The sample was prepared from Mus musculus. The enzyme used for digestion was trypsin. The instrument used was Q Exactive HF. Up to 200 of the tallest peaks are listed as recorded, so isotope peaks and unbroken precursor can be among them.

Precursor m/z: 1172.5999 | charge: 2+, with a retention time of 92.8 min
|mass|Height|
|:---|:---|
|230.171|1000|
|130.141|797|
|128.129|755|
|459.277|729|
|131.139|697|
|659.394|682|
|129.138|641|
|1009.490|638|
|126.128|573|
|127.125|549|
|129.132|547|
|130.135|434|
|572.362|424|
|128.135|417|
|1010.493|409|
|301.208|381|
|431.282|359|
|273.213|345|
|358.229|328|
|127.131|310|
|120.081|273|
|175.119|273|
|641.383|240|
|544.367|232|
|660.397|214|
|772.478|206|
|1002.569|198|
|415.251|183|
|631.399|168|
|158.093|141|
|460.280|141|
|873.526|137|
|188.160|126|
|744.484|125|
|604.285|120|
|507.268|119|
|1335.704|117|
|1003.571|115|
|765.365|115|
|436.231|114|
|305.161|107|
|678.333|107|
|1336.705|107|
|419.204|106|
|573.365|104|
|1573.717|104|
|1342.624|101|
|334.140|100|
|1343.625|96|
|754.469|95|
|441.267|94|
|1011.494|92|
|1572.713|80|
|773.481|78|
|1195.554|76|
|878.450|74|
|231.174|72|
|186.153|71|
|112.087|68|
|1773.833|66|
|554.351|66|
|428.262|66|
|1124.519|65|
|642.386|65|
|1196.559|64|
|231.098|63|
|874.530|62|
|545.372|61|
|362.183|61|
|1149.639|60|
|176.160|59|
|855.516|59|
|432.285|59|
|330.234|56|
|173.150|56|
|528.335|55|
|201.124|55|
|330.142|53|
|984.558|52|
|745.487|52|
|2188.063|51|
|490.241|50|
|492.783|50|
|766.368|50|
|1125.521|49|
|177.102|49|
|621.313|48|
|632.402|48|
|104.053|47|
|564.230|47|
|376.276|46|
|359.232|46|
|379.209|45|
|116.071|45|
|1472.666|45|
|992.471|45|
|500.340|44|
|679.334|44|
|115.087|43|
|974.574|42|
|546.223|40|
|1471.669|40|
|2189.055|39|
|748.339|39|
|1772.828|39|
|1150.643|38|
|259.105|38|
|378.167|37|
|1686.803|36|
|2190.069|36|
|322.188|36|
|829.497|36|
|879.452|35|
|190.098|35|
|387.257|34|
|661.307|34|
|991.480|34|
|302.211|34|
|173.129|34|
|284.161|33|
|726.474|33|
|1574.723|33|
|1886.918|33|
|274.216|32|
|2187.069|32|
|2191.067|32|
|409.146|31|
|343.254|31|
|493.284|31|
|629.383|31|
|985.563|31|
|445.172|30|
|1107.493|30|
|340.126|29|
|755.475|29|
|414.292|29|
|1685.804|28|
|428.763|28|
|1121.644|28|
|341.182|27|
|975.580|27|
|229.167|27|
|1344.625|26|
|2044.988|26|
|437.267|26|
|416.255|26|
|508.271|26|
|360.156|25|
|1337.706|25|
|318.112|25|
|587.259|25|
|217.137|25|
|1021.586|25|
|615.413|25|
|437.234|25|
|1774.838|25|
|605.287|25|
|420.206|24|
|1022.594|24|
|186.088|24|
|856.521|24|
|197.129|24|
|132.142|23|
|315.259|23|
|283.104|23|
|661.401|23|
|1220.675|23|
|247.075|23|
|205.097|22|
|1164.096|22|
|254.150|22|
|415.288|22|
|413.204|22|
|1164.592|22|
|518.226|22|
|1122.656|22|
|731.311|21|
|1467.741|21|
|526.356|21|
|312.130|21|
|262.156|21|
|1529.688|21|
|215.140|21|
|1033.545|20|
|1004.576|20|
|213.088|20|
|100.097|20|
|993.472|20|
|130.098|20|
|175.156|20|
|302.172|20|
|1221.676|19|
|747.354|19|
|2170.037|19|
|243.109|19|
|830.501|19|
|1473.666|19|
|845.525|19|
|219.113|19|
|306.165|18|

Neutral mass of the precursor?
2343.185 Da = 2 × (m/z − 1.00728).

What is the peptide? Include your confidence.
[TMT6plex]-AGTLSITEFADMLSGNAGGFR, very strong, 99%

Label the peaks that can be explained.
| m/z | ion |
|---|---|
| 230.171 | whole tag |
| 130.141 | reporter |
| 128.129 | reporter |
| 459.277 | b3 |
| 131.139 | reporter |
| 659.394 | b5 |
| 129.138 | reporter |
| 1009.490 | y10 |
| 126.128 | reporter |
| 127.125 | reporter |
| 129.132 | reporter |
| 130.135 | reporter |
| 572.362 | b4 |
| 128.135 | reporter |
| 1010.493 | y10 isotope |
| 301.208 | b1 |
| 431.282 | a3 |
| 273.213 | a1 |
| 358.229 | b2 |
| 127.131 | reporter |
| 120.081 | immonium F |
| 175.119 | y1 |
| 641.383 | b5-H2O |
| 544.367 | a4 |
| 660.397 | b5 isotope |
| 772.478 | b6 |
| 1002.569 | b8 |
| 631.399 | a5 |
| 158.093 | y1-NH3 |
| 460.280 | b3 isotope |
| 873.526 | b7 |
| 744.484 | a6 |
| 604.285 | y6-NH3 |
| 507.268 | y5 |
| 1335.704 | b11 |
| 1003.571 | b8 isotope |
| 765.365 | y8 |
| 436.231 | y4 |
| 305.161 | y2-NH3 |
| 678.333 | y7 |
| 1336.705 | b11 isotope |
| 419.204 | y4-NH3 |
| 573.365 | b4 isotope |
| 1573.717 | y15 isotope |
| 1342.624 | y13 |
| 334.140 | int(FAD) |
| 1343.625 | y13 isotope |
| 754.469 | b6-H2O |
| 441.267 | b3-H2O |
| 1011.494 | y10 2nd isotope |
| 1572.713 | y15 |
| 773.481 | b6 isotope |
| 1195.554 | y12 |
| 878.450 | y9 |
| 231.174 | whole tag isotope |
| 112.087 | immonium R-NH3 |
| 1773.833 | y17 isotope |
| 554.351 | b4-H2O |
| 1124.519 | y11 |
| 642.386 | b5-H2O isotope |
| 1196.559 | y12 isotope |
| 231.098 | int(TE) |
| 874.530 | b7 isotope |
| 545.372 | a4 isotope |
| 362.183 | y3-NH3 |
| 1149.639 | b9 |
| 855.516 | b7-H2O |
| 432.285 | a3 isotope |
| 330.234 | a2 |
| 201.124 | int(LS) |
| 330.142 | int(SGNA) |
| 984.558 | b8-H2O |
| 745.487 | a6 isotope |
| 490.241 | y5-NH3 |
| 766.368 | y8 isotope |
| 1125.521 | y11 isotope |
| 177.102 | int(GF-CO) |
| 621.313 | y6 |
| 632.402 | a5 isotope |
| 104.053 | immonium M |
| 359.232 | b2 isotope |
| 379.209 | y3 |
| 1472.666 | y14 isotope |
| 992.471 | y10-NH3 |
| 679.334 | y7 isotope |
| 974.574 | a8 |
| 1471.669 | y14 |
| 748.339 | y8-NH3 |
| 1772.828 | y17 |
| 1150.643 | b9 isotope |
| 259.105 | int(SGN) |
| 378.167 | int(TEF) |
| 1686.803 | y16 isotope |
| 322.188 | y2 |
| 879.452 | y9 isotope |
| 661.307 | y7-NH3 |
| 991.480 | y10-H2O |
| 302.211 | b1 isotope |
| 173.129 | int(LS-CO) |
| 284.161 | int(TLS-H2O) |
| 1574.723 | y15 2nd isotope |
| 274.216 | a1 isotope |
| 985.563 | b8-H2O isotope |
| 1107.493 | y11-NH3 |
| 755.475 | b6-H2O isotope |
| 1685.804 | y16 |
| 1121.644 | a9 |
| 975.580 | a8 isotope |
| 1344.625 | y13 2nd isotope |
| 508.271 | y5 isotope |
| 360.156 | int(DML) |
| 1337.706 | b11 2nd isotope |
| 318.112 | int(ADM) |
| 437.234 | y4 isotope |
| 1774.838 | y17 2nd isotope |
| 605.287 | y6-NH3 isotope |
| 420.206 | y4-NH3 isotope |
| 186.088 | int(NA) |
| 856.521 | b7-H2O isotope |
| 197.129 | int(TL-H2O) |
| 132.142 | reporter isotope |
| 661.401 | b5 2nd isotope |
| 1220.675 | b10 |
| 247.075 | int(DM) |
| 205.097 | int(GF) |
| 1122.656 | a9 isotope |
| 215.140 | int(TL) |
| 1004.576 | b8 2nd isotope |
| 213.088 | int(TE-H2O) |
| 993.472 | y10-NH3 isotope |
| 302.172 | int(TLS) |
| 1221.676 | b10 isotope |
| 747.354 | y8-H2O |
| 243.109 | int(GNA) |
| 1473.666 | y14 2nd isotope |
| 219.113 | int(FA) |
| 306.165 | y2-NH3 isotope |

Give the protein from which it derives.
Plectin (Plec, Q9QXS1), residues 4368 to 4388.

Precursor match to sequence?
Using the theoretical m/z of 1172.5939, one obtains an error of +5.1 ppm.

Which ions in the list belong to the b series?
b1, b2, b3, b4, b5, b6, b7, b8, b9, b10 and b11.

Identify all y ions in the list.
y1, y2, y3, y4, y5, y6, y7, y8, y9, y10, y11, y12, y13, y14, y15, y16 and y17.